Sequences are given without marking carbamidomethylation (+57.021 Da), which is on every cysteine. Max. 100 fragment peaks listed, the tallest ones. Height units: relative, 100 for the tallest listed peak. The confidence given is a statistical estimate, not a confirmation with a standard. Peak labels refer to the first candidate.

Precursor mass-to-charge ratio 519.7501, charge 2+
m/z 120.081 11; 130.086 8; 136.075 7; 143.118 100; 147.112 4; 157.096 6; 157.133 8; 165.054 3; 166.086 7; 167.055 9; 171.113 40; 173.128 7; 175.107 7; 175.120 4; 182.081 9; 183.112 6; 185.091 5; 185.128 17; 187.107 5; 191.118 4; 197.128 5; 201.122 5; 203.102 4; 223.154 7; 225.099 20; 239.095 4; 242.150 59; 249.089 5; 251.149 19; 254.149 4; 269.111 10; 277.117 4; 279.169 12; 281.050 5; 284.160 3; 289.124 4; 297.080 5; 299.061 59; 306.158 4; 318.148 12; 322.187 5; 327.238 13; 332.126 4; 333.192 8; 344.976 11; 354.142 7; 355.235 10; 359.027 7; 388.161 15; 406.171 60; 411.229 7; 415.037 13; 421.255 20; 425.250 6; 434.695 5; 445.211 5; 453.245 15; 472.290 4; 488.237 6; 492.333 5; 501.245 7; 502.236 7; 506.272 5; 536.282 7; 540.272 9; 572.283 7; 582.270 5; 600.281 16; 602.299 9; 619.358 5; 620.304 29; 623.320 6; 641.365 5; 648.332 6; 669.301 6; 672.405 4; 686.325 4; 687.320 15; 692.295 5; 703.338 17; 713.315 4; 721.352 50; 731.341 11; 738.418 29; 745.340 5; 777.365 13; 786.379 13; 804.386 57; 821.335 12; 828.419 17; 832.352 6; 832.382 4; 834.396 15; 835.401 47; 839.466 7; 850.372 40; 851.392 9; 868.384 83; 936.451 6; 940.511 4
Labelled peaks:
- y1 +Y, 182.081
- y2 +S, 269.111
- y3 +H, 406.171
- y5 +TI, 620.304
- y6 +T, 721.352
- y7 +M[Oxidation], 868.384
- y7^2, 434.695
- b2 +GI, 171.113
- b3 +M[Oxidation], 318.148
- y3-H2O, 388.161
- y4-H2O, 501.245
- y5-H2O, 602.299
- y6-H2O, 703.338
- y7-CH4SO, 804.386
- y7-H2O, 850.372
- b3-CH4SO, 254.149
- b5-H2O, 502.236
- a2, 143.118
- internal TTIH, 453.245
- Imm-Y, 136.075
Peptide call: GIM[Oxidation]TTIHSY
Posterior probability: 99%
Modified residues: oxidation on M3
Chemical formula: C45H71N11O15S
Theoretical neutral mass: 1037.4852 Da
Explained intensity: 43%
Backbone bonds with an ion: 6 of 8
Neutral mass: 1037.486 Da
Residues the ladder does not order: G1-I2, T5-I6

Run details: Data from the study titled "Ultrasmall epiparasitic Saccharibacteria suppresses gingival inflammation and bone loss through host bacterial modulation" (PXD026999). The sample derives from Schaalia odontolytica. The study asks how association with the ultrasmall epibiont Saccharibacteria (TM7) changes its host bacterium Schaalia odontolytica XH001 and its ability to induce periodontal inflammation. Cell wall proteomes of XH001 cultures with and without the TM7 epibiont (5 biological replicates each) were compared by nanoLC-MS/MS. Conditions of this sample: material: cell wall; medium: brain heart infusion (BHI) broth; time: 24 h growth; extract: mutanolysin-released cell wall proteins. Digestion protease: trypsin. The experiment used Orbitrap Fusion as its mass spectrometer.